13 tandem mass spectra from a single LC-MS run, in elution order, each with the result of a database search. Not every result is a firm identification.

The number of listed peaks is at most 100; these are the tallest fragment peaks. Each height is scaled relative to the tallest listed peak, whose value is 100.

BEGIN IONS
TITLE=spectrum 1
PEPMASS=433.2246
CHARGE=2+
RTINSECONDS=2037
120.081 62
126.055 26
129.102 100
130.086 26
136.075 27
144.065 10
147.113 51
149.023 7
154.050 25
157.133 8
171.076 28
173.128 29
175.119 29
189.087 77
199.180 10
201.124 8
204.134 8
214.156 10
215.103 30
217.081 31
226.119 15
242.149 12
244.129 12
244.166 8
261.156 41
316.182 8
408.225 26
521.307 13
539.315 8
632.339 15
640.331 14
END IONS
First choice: SEQIFNK, 90%
PTMs: none | Molecular formula: C38H60N10O13
Peak assignments: {"120.081": "imm(F)", "129.102": "y1-H2O", "130.086": "y1-NH3", "147.113": "y1", "189.087": "a2", "214.156": "int. QI-CO", "217.081": "b2", "242.149": "int. QI", "244.129": "y2-NH3", "261.156": "y2", "408.225": "y3", "521.307": "y4", "632.339": "y5-NH3"}

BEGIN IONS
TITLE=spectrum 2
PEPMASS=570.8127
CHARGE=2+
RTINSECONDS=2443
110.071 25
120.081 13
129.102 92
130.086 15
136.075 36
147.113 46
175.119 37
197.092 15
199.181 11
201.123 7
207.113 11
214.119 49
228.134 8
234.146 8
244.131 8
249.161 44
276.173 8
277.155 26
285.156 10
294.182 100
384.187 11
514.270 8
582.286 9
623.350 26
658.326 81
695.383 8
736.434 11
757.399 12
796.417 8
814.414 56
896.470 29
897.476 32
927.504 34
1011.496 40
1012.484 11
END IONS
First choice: VNLGVGSPGNAR, 90%
PTMs: none | Molecular formula: C47H81N17O16
Peak assignments: {"175.119": "y1", "197.092": "b2-NH3", "214.119": "b2", "244.131": "int. VGS", "285.156": "int. NLG", "514.270": "y5", "658.326": "y7", "757.399": "y8", "796.417": "y9-H2O", "814.414": "y9", "927.504": "y10"}

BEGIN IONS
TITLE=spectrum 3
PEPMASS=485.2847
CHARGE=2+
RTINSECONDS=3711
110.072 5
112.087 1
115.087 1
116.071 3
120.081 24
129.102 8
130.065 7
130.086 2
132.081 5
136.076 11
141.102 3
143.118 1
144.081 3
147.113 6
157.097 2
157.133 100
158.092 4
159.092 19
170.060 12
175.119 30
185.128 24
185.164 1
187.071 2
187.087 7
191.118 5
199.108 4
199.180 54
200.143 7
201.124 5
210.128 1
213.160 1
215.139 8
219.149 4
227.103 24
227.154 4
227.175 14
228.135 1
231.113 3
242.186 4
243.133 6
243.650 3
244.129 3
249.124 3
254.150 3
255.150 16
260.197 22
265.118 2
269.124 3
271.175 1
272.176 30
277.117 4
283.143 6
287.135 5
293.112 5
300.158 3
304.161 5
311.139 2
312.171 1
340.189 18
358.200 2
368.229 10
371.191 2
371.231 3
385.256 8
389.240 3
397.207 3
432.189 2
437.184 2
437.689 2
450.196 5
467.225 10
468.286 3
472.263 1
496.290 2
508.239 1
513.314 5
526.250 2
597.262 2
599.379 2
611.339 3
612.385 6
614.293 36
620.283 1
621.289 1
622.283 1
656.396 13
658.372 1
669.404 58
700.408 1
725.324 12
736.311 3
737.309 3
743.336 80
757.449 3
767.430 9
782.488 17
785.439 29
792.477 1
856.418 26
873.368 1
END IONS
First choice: AIEGIPELK, 98%
PTMs: none | Molecular formula: C44H76N10O14
Peak assignments: {"129.102": "y1-H2O", "130.086": "y1-NH3", "147.113": "y1", "157.133": "a2", "185.128": "b2", "242.186": "y2-H2O", "243.650": "y4(2+)", "260.197": "y2", "340.189": "int. IPE", "371.191": "b4", "371.231": "y3-H2O", "389.240": "y3", "397.207": "int. EGIP", "468.286": "y4-H2O", "599.379": "y5", "656.396": "y6", "767.430": "y7-H2O", "785.439": "y7"}
Probable co-eluting peptide: LLEFYER, 2+, precursor 485.26. Ions: y1 175.119, b2 227.175, y2 304.161, y3 467.225, y4 614.293, y5 743.336, y6 856.418

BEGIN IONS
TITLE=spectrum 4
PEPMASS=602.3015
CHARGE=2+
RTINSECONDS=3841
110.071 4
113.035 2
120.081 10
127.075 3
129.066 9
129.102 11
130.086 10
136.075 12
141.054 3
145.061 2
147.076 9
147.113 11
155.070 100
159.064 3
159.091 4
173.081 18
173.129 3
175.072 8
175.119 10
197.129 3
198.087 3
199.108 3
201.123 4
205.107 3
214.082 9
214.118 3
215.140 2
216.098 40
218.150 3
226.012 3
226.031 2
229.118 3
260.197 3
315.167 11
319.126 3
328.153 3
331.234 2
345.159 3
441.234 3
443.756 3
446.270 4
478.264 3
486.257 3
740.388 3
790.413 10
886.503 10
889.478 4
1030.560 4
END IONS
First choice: not identified

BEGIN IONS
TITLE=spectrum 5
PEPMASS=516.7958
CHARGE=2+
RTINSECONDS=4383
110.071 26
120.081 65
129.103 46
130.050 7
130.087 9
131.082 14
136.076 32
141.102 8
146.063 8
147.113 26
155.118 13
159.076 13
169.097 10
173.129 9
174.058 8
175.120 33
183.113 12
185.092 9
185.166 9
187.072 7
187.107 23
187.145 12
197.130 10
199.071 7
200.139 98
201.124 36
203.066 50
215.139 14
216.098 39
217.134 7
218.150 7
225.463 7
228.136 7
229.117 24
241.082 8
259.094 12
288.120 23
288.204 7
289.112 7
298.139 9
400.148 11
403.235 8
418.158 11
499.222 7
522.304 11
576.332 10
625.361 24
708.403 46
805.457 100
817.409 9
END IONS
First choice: NIPSVSLFR, 50%
Peak assignments: {"120.081": "imm(F)", "175.120": "y1", "200.139": "a2", "228.136": "b2", "403.235": "y7(2+)", "522.304": "y4", "708.403": "y6", "805.457": "y7"}

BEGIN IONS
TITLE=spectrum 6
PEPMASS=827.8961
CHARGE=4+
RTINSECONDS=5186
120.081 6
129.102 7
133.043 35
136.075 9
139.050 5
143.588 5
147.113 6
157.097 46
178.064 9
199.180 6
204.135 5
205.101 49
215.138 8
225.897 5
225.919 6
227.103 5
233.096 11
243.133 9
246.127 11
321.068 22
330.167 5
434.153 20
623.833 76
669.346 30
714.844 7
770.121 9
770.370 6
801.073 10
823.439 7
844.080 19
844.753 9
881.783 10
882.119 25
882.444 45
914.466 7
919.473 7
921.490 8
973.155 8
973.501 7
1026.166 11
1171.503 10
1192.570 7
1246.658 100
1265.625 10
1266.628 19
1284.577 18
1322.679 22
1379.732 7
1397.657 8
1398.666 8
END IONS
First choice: TMC[Carbamidomethyl]C[Carbamidomethyl]ILENNQREDGVEIPEVLRPYMGGK, 90%
PTMs: carbamidomethylation on C3 and carbamidomethylation on C4 | Molecular formula: C138H226N40O46S4
Peak assignments: {"129.102": "y1-H2O", "133.043": "imm(C(cam))", "136.075": "imm(Y)", "147.113": "y1", "157.097": "int. GV", "204.135": "y2", "205.101": "a2", "215.138": "int. LE-CO", "227.103": "int. PE", "233.096": "b2", "243.133": "int. LE", "321.068": "int. C[Carbamidomethyl]C[Carbamidomethyl]", "434.153": "int. C[Carbamidomethyl]C[Carbamidomethyl]I", "623.833": "y11(2+)", "801.073": "y21(3+)", "844.080": "y22(3+)", "881.783": "y23(3+)", "882.119": "y23(3+) iso1", "919.473": "y24(3+)", "921.490": "y8", "1026.166": "y26(3+)", "1192.570": "y21-NH3(2+)", "1246.658": "y11", "1265.625": "y22(2+)"}

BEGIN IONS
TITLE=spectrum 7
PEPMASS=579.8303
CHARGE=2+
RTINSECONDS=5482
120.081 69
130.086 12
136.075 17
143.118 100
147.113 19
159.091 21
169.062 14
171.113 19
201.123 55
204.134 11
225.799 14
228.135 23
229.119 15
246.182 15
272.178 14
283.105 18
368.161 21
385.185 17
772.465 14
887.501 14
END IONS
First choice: GLTDWINIVK, 95%
PTMs: none | Molecular formula: C54H87N13O15
Peak assignments: {"130.086": "y1-NH3", "143.118": "a2", "147.113": "y1", "159.091": "imm(W)", "171.113": "b2", "228.135": "int. IN", "246.182": "y2", "887.501": "y7"}

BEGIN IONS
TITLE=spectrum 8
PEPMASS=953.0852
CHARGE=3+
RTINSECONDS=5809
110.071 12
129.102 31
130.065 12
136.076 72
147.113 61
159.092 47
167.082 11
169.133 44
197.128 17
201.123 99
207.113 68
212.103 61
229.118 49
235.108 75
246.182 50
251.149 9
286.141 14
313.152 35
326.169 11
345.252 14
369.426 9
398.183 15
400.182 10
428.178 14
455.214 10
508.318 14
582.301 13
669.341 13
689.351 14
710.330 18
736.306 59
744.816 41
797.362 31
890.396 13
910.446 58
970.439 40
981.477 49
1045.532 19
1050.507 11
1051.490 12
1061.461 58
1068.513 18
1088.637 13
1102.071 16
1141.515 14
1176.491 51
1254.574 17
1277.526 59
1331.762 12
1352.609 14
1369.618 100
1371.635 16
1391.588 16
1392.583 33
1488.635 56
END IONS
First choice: unidentified

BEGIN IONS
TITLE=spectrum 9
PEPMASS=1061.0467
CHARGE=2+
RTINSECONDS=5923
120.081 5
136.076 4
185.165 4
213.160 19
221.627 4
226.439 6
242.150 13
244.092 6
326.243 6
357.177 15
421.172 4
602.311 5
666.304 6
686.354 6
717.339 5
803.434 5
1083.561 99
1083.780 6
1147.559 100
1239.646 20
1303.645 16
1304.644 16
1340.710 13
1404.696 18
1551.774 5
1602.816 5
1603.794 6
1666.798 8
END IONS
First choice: none found

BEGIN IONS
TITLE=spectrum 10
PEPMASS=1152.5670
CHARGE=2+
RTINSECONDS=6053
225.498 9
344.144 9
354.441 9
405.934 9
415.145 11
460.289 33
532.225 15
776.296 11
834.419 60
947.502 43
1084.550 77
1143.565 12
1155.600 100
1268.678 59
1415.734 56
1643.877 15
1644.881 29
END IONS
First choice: unidentified

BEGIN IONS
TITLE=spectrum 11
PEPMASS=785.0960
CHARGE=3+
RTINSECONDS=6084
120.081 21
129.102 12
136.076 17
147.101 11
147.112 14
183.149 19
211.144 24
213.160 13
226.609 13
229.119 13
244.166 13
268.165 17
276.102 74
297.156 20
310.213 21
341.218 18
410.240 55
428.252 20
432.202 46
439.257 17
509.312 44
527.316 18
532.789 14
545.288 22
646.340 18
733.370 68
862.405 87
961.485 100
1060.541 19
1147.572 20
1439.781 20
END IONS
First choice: unassigned

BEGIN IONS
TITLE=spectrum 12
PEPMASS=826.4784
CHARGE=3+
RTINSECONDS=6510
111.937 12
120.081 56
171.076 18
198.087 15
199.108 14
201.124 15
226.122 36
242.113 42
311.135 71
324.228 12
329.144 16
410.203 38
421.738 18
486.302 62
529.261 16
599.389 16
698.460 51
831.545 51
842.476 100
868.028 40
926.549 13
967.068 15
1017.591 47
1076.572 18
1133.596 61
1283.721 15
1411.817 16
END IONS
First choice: no confident match

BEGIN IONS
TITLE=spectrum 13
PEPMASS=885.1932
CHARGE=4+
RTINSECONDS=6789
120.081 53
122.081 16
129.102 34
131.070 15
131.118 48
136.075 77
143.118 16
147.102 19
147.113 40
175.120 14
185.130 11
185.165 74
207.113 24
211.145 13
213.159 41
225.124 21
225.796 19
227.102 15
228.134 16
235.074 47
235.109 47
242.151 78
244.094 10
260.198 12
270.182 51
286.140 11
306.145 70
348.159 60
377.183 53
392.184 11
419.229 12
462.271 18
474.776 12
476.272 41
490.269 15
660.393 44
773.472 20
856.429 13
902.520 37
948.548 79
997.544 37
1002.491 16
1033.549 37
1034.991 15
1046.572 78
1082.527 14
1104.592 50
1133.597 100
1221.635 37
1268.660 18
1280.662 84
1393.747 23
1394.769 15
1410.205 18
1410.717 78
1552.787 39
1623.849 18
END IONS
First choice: unassigned

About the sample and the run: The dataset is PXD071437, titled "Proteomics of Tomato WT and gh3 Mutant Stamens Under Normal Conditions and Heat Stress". Origin (species): Solanum lycopersicum. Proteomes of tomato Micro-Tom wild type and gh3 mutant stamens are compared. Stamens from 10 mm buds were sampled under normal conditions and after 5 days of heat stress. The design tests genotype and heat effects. Stamens ground, lysed in SDT buffer, FASP tryptic digestion, nano-UPLC coupled to Q Exactive Plus orbitrap mass spectrometer. The sample: strain: Micro-Tom; material: stamens from 10 mm floral buds. Proteolysis was carried out with trypsin.